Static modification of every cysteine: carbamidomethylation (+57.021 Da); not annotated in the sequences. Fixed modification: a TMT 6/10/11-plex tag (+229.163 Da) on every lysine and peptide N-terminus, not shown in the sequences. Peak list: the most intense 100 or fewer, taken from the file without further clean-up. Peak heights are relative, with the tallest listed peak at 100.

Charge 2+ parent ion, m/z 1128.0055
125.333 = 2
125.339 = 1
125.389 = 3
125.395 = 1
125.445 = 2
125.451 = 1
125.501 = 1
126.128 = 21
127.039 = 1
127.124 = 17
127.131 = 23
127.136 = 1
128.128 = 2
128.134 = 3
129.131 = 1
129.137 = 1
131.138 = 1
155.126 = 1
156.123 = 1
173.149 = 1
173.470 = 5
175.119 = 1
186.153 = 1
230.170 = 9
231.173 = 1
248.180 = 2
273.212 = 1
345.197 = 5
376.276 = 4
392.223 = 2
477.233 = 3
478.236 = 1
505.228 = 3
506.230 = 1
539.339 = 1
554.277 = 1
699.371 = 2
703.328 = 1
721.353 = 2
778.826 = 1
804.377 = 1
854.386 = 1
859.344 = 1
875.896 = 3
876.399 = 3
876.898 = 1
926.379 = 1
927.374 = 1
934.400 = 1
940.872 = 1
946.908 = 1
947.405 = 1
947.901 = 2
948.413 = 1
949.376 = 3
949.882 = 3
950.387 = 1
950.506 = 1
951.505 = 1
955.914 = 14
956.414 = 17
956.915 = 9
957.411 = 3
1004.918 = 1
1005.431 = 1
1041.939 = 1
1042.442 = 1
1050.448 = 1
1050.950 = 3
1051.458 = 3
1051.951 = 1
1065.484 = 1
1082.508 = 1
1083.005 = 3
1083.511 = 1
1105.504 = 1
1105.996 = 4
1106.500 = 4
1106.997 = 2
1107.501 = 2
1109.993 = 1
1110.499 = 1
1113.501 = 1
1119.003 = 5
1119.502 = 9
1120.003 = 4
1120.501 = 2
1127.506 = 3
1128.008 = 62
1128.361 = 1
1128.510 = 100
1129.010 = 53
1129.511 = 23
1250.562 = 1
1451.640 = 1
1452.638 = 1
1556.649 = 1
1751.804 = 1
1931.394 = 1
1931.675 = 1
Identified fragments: 376.276 (y1 +K) | 539.339 (y2 +Y) | 699.371 (y3 +C) | 1065.484 (y7) | 1250.562 (y9 +GQ) | 1451.640 (y12 +GGS) | 875.896 (y15 2+ +PTT) | 955.914 (y16 2+ +C) | 345.197 (b1 +D) | 505.228 (b2 +C) | 703.328 (b4 +PT) | 804.377 (b5 +T) | 1556.649 (b14) | 946.908 (y16-H2O 2+) | 947.405 (y16-NH3 2+) | 477.233 (a2) | 1119.003 (prec-H2O 2+) | 1119.502 (prec-NH3 2+) | 1128.008 (prec 2+) | 230.170 (intact tag) | 126.128 (tag reporter) | 127.124 (tag reporter) | 127.131 (tag reporter) | 127.136 (tag reporter) | 128.128 (tag reporter) | 128.134 (tag reporter) | 129.131 (tag reporter) | 129.137 (tag reporter) | 131.138 (tag reporter) | 231.173 (intact tag isotope) | 478.236 (a2 isotope) | 506.230 (b2 isotope) | 876.399 (y15 2+ isotope) | 876.898 (y15 2+ 2nd isotope) | 947.901 (y16-NH3 2+ isotope) | 956.414 (y16 2+ isotope) | 956.915 (y16 2+ 2nd isotope) | 957.411 (y16 2+ 3rd isotope) | 1120.003 (prec-NH3 2+ isotope) | 1120.501 (prec-NH3 2+ 2nd isotope) | 1128.510 (prec 2+ isotope) | 1129.010 (prec 2+ 2nd isotope) | 1129.511 (prec 2+ 3rd isotope) | 1452.638 (y12 isotope)
Top hit: DCPTTGGSGQSGAECYK plus a sodium ion in place of a proton (+21.982 Da), site not determined 90%
From protein: DNA-binding protein hexbp-like protein (CTHT_0063610, G0SEG0) | Location: 60-76 | Protein's organism: Chaetomium thermophilum

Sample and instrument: Sample: Thermochaetoides thermophila. The sample: strain: CGMCC 3.17990; material: mycelium; medium: CCM medium; time: 3 days growth; temperature: 30, 50 and 55 °C mixed in one TMT set; fraction: 3. The peptides come from proteins digested with trypsin. Fragmentation by HCD; spectra measured on Q Exactive Plus.